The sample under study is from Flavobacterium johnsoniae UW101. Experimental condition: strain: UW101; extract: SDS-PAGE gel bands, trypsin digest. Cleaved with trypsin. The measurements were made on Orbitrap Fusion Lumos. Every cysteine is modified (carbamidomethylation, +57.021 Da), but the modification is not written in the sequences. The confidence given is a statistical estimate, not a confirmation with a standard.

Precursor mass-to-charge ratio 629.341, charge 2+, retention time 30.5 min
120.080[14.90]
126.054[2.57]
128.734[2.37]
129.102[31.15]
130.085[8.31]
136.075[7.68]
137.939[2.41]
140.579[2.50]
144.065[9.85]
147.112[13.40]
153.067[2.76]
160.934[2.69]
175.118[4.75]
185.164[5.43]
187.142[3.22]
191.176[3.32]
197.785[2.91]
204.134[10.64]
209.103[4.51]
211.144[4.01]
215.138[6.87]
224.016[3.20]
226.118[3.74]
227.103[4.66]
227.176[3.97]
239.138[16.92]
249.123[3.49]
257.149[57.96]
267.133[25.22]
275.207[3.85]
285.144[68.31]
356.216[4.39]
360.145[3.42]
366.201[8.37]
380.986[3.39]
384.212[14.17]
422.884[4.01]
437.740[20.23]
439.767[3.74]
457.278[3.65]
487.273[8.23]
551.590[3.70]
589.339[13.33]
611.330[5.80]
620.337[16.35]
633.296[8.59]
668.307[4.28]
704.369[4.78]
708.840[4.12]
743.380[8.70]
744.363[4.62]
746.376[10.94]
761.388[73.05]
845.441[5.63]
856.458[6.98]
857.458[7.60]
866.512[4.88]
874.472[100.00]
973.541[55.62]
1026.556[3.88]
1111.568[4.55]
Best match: (ac)-ELVIGDRQTGK
How sure: fair
Observed mass: 1256.667 Da
Annotated peaks:
m/z 129.10: y1-18
m/z 130.09: y1-17
m/z 144.07: a1
m/z 147.11: y1
m/z 204.13: y2
m/z 257.15: a2
m/z 267.13: b2-18
m/z 285.14: b2
m/z 356.22: a3
m/z 366.20: b3-18
m/z 384.21: b3
m/z 437.74: y8^2+
m/z 487.27: y9^2+
m/z 589.34: y5
m/z 620.34: precursor-18^2+
m/z 704.37: y6
m/z 743.38: y7-18
m/z 744.36: y7-17
m/z 761.39: y7
m/z 856.46: y8-18
m/z 857.46: y8-18 13C
m/z 874.47: y8
m/z 973.54: y9
m/z 1111.57: b10